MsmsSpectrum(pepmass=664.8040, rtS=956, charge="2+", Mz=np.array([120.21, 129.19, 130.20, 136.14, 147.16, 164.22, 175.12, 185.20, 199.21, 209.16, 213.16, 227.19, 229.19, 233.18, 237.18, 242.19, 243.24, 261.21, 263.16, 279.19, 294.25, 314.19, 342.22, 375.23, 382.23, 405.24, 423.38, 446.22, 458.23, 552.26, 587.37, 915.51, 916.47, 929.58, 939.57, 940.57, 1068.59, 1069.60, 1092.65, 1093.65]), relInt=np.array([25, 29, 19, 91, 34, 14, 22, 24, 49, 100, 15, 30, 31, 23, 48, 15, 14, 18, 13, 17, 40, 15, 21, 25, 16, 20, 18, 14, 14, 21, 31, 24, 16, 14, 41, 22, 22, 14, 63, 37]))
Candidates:
  YPESSNVEEFK - 99%
Calculated monoisotopic mass: 1327.5932 Da
Explained intensity: 29%
Cleavages seen: 6 of 10
From protein: Fatty acid synthase (412815, A0A7M7H069)
Species: Apis mellifera
Fragment assignments:
ion	m/z
imm F	120.21
y1-H2O	129.19
y1	147.16
a2	233.18
b2	261.21
y2	294.25
y3-H2O	405.24
y3	423.38
y4	552.26
y8	939.57
y8 isotope	940.57
y9	1068.59
y9 isotope	1069.60

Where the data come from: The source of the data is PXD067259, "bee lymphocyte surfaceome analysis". Sample species: Apis mellifera. The digestion used trypsin. Which instrument and fragmentation? Orbitrap Exploris 240 and HCD. Expect fragment mass errors of up to 0.5 m/z.